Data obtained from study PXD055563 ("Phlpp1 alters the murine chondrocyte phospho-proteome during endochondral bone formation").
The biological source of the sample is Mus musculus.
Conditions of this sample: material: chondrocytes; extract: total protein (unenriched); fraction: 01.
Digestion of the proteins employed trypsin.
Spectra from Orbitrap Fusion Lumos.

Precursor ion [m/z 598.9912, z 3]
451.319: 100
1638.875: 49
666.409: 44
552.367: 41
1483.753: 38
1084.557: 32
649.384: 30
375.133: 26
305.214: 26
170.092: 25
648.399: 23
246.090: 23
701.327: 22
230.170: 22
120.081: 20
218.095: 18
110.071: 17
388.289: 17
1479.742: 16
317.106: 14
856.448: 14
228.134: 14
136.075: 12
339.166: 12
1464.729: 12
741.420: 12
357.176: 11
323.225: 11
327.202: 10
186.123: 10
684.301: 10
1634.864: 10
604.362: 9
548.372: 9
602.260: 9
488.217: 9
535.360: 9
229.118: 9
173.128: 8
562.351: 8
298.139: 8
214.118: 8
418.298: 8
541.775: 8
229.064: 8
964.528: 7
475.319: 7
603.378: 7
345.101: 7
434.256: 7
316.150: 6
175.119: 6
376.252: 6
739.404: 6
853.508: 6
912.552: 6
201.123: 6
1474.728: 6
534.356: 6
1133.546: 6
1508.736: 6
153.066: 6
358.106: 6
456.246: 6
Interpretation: NMELNVLDSLNTK(+304.21) (very strong, 99%)
Formula: C70[13C]7H132N18[15N]2O26S; Precursor error: -0.0 ppm; Matched intensity: 47%; Bond coverage: 8 of 12; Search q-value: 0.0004; Protein: AP-3 complex subunit delta-1 (Ap3d1, O54774); Neutral mass: 1793.952 Da; Residues whose order the peaks leave open: N1-M2, L7-L10
Fragment assignments: 218.095: a2; 229.064: b2-NH3; 246.090: b2; 298.139: internal LDS-H2O; 305.214: intact tag; 316.150: internal LDS; 327.202: internal LNV; 339.166: internal ELN-H2O; 357.176: internal ELN; 358.106: b3-NH3; 375.133: b3; 451.319: y1; 456.246: internal ELNV; 488.217: b4; 534.356: y2-H2O; 552.367: y2; 602.260: b5; 648.399: y3-H2O; 649.384: y3-NH3; 666.409: y3; 684.301: b6-NH3; 701.327: b6; 964.528: y6-NH3